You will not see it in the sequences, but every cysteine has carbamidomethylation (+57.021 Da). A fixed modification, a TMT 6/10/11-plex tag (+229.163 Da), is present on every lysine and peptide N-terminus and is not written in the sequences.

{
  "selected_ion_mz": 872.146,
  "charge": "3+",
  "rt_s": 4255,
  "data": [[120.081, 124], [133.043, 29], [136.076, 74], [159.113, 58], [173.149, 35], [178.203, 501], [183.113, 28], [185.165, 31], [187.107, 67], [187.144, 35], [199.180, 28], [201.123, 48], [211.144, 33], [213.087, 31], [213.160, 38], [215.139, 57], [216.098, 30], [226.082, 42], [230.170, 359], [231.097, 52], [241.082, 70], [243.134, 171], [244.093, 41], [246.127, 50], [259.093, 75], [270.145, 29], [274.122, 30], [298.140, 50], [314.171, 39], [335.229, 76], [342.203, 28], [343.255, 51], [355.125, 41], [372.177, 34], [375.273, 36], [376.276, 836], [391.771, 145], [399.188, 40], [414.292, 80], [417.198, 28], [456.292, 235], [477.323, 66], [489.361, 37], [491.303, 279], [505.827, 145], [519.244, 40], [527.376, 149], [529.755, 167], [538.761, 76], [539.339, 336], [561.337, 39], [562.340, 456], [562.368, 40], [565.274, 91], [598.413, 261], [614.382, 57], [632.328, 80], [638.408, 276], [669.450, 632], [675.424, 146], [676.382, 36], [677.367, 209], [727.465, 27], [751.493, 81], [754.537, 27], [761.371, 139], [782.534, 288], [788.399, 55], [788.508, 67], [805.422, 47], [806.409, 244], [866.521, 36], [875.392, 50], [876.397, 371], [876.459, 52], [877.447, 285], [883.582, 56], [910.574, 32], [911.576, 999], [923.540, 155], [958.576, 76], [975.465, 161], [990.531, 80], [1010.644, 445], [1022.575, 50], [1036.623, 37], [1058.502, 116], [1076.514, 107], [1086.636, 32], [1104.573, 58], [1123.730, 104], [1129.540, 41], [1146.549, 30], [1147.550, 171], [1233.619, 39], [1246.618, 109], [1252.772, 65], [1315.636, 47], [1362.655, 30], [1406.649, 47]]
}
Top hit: IAIAALEVLEEENLAEN(+0.98)ADK (prob. 99%)
Mods: deamidation on N17
Chemical formula: C109[13C]8H194N24[15N]2O40
Explained intensity: 55%
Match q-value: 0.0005
From protein: Ornithine aminotransferase, mitochondrial (Oat, P29758)
Protein positions: 332-351
Organism: Mus musculus
Precursor neutral mass: 2613.416 Da
Fragment assignments:
- int VL-28, 185.165
- int VL, 213.160
- int LE-28, 215.139
- int EN-28, 216.098
- int EN-18, 226.082
- tag ion, 230.170
- int EE-28, 231.097
- int EE-18, 241.082
- int LE, 243.134
- int EN, 244.093
- int EE, 259.093
- int ALE, 314.171
- int LEV, 342.203
- b1, 343.255
- int LEE, 372.177
- y1, 376.276
- b2, 414.292
- y2, 491.303
- b3, 527.376
- y3, 562.340
- b4, 598.413
- b5, 669.450
- y4, 677.367
- a6, 754.537
- b6, 782.534
- y5-18, 788.399
- y5, 806.409
- y6, 877.447
- a7, 883.582
- b7, 911.576
- y7, 990.531
- b8, 1010.644
- y8, 1104.573
- b9, 1123.730
- y9, 1233.619
- b10, 1252.772
- y10, 1362.655

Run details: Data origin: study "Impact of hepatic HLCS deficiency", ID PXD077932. Material from Mus musculus was analysed. Conditions of this sample: run type: fraction series; material: liver; genotype: Hlcs floxed; time: 24 h fasted; tmt mix: eGFP-injected control and iCre-injected Hlcs liver knockout; fraction: 1. Protease: trypsin. Instrument: Orbitrap Fusion Lumos, HCD.